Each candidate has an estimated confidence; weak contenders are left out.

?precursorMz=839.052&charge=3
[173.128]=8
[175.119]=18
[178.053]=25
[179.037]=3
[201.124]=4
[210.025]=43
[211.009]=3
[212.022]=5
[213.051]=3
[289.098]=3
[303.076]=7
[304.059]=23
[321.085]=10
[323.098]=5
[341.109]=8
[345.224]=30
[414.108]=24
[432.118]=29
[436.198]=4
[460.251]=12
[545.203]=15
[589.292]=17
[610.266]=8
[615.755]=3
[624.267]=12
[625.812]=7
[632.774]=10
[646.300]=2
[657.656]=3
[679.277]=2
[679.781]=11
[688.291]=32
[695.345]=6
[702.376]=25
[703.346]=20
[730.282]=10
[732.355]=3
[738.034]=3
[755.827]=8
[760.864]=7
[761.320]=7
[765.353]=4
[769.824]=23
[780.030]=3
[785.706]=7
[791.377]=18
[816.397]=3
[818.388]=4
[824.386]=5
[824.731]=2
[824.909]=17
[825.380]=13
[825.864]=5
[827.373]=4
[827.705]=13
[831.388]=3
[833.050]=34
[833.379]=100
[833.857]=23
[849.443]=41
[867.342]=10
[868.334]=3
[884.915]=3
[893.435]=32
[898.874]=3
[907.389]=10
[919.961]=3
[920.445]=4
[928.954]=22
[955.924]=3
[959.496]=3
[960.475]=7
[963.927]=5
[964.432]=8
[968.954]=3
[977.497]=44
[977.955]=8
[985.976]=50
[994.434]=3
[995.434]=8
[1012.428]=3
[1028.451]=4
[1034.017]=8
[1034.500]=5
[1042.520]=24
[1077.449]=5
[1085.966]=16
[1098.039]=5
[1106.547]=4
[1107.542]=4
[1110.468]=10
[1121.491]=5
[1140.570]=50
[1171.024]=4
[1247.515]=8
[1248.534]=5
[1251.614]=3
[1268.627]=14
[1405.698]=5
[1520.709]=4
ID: (+27.99)-DC(+57.02)QLNAHKDHQYQFLEDAVR
Reliability: 80%
Next best: none found
Observed mass: 2514.134 Da
Peak labels: prec-NH3^3 (833.379) | y16^2 (985.976) | y9 (1140.570) | y8 (977.497) | y7 (849.443) | prec-H2O^3 (833.050) | y14^2 (893.435) | b11^2 (688.291) | y3 (345.224) | b3 (432.118) | y6 (702.376) | b3-H2O (414.108) | y17^2 (1042.520) | b12^2 (769.824) | b13^2 (833.857) | b2 (304.059) | y15^2 (928.954) | y11^2 (703.346) | y1 (175.119) | y19^3 (791.377) | y13^2 (824.909) | y5 (589.292) | b17^2 (1085.966) | b4 (545.203) | y10 (1268.627) | b10^2 (624.267) | y4 (460.251) | b11-NH3^2 (679.781) | b6 (730.282) | b9 (1110.468) | b7 (867.342) | b14^2 (907.389) | b10 (1247.515) | b15^2 13C (964.432) | y17-NH3^2 (1034.017) | b8 (995.434) | y10-H2O^2 (625.812) | y12^2 (760.864) | y8-NH3 (960.475) | b12-NH3^2 (761.320) | y17^3 (695.345) | b18^2 (1121.491) | b17-NH3^2 (1077.449) | b15^2 (963.927) | y11 (1405.698) | y18-NH3^2 (1098.039) | b19^2 (1171.024) | y15-NH3^2 (920.445) | b16^2 (1028.451) | y18^2 (1106.547) | y12 (1520.709) | y10-NH3 (1251.614) | y18^3 (738.034) | y14-NH3^2 (884.915) | b10-NH3^2 (615.755) | C(+57.02)Q internal (289.098) | y8-H2O (959.496) | b14-NH3^2 (898.874) | y13-NH3^2 (816.397)

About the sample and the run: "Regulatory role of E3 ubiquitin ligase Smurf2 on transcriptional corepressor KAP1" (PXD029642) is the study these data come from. The sample was sourced from Homo sapiens. The study asks how the E3 ubiquitin ligase SMURF2 binds, ubiquitinates and regulates the transcriptional corepressor KAP1. FLAG-KAP1 was co-expressed in HEK293T cells with wild-type SMURF2, catalytically inactive SMURF2 (CG) or an empty MYC vector. FLAG-KAP1 complexes were immunoprecipitated and analysed by mass spectrometry to define the KAP1 interactome and its ubiquitination. Sample details: strain: HEK293T; material: cells; genotype: FLAG-KAP1 overexpression. Digestion protease: trypsin. MS instrument: Q Exactive | fragmentation: HCD.